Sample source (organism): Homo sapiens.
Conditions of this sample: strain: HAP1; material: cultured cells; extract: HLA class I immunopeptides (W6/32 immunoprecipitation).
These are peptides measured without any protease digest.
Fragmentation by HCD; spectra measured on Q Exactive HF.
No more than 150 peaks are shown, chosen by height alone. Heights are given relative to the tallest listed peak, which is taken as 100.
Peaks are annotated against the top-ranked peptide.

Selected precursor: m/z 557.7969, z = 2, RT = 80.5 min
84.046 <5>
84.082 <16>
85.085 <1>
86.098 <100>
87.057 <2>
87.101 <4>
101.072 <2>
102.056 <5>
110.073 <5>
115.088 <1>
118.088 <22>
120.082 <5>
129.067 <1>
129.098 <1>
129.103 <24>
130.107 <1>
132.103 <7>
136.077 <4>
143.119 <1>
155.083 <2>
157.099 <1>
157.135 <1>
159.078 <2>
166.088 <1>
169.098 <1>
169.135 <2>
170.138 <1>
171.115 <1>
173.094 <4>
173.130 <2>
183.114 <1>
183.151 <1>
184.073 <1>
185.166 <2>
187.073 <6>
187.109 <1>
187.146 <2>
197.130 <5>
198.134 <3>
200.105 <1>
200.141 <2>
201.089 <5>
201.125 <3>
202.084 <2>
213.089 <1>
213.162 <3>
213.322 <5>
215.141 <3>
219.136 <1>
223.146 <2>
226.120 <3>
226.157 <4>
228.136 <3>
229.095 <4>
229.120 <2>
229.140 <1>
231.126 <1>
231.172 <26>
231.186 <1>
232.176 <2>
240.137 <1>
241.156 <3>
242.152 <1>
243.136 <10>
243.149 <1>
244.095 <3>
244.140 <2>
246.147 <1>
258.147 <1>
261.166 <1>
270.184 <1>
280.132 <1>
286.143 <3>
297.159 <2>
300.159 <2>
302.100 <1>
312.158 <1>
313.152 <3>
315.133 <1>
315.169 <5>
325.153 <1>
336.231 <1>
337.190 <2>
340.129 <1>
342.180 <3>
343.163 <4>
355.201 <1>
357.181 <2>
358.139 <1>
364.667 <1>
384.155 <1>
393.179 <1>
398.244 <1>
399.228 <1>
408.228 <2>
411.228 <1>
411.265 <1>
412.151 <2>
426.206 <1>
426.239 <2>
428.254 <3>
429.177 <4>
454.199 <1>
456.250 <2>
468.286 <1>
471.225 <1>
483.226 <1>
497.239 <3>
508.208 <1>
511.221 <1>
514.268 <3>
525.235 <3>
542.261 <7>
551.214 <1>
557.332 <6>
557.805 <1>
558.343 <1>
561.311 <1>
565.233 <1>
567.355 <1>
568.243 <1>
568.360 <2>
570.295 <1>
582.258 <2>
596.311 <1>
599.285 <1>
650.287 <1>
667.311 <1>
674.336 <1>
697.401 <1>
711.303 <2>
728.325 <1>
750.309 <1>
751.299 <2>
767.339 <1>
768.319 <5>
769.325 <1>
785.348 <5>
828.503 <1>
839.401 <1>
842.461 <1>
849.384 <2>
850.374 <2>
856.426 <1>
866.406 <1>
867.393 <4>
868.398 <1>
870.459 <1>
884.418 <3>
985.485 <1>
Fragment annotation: 118.088 y1 +V | 231.172 y2 +I | 201.089 b2 +AE | 315.133 b3 +N | 429.177 b4 +N | 542.261 b5 +L | 599.285 b6 +G | 728.325 b7 +E | 785.348 b8 +G | 884.418 b9 +V | 213.162 y2-H2O | 412.151 b4-NH3 | 525.235 b5-NH3 | 582.258 b6-NH3 | 711.303 b7-NH3 | 767.339 b8-H2O | 768.319 b8-NH3 | 866.406 b9-H2O | 867.393 b9-NH3 | 173.094 a2 | 514.268 a5 | 856.426 a9 | 129.103 int(GV-CO) | 143.119 int(LG-CO) | 157.099 int(GV) | 159.078 int(GE-CO) | 171.115 int(LG) | 187.073 int(GE) | 200.141 int(NL-CO) | 228.136 int(NL) | 229.095 int(NN) | 244.095 int(EN) | 270.184 int(GVI) | 286.143 int(EGV) | 300.159 int(LGE) | 340.129 int(ENN-H2O) | 342.180 int(NNL) | 343.163 int(GEGV) | 357.181 int(LGEG) | 358.139 int(ENN) | 399.228 int(EGVI) | 471.225 int(ENNL) | 84.046 Imm-E-H2O | 86.098 Imm-L/I | 87.057 Imm-N | 102.056 Imm-E | 87.101 Imm-L/I isotope | 130.107 int(GV-CO) isotope | 229.140 int(NL) isotope | 232.176 y2 isotope | 769.325 b8-NH3 isotope | 868.398 b9-NH3 isotope
Likeliest peptide: AENNLGEGVIV [near certain, 99%]
Chemical formula: C47H79N13O18
Intensity explained: 60%
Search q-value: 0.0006
Neutral mass: 1113.579 Da
Stretches of unproven order: A1-E2